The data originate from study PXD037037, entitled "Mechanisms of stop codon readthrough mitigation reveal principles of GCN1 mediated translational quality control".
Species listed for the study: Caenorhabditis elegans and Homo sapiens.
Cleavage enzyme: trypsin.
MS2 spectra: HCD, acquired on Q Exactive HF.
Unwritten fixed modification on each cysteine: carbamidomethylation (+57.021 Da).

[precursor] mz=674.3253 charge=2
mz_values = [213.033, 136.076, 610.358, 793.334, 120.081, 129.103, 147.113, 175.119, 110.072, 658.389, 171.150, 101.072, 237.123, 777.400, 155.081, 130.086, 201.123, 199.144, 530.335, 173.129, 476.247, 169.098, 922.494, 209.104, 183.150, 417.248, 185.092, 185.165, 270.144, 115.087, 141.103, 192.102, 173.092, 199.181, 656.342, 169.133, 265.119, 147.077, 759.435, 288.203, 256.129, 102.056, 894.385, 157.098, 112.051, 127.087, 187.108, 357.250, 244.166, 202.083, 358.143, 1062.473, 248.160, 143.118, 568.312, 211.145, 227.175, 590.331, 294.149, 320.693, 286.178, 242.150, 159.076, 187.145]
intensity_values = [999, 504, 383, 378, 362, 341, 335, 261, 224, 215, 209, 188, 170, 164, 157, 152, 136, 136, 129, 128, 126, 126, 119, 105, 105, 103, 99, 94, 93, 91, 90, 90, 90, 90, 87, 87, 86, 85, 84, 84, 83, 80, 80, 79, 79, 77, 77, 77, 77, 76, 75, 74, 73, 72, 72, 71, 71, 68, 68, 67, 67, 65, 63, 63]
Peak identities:
y1 +K: 147.113
y7: 793.334
y8 +T: 894.385
y10 +PA: 1062.473
b2 +VV: 199.144
b3 +S: 286.178
y1-H2O: 129.103
y1-NH3: 130.086
a2: 171.150
Sequences that fit:
* VVSPATPSGMNCK	fairly high
Molecular formula: C55H94N16O19S2; Intensity explained: 19%; Backbone bonds with an ion: 5 of 12; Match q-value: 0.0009; Measured neutral mass: 1346.636 Da; Stretches of unproven order: P4-A5, P7-C12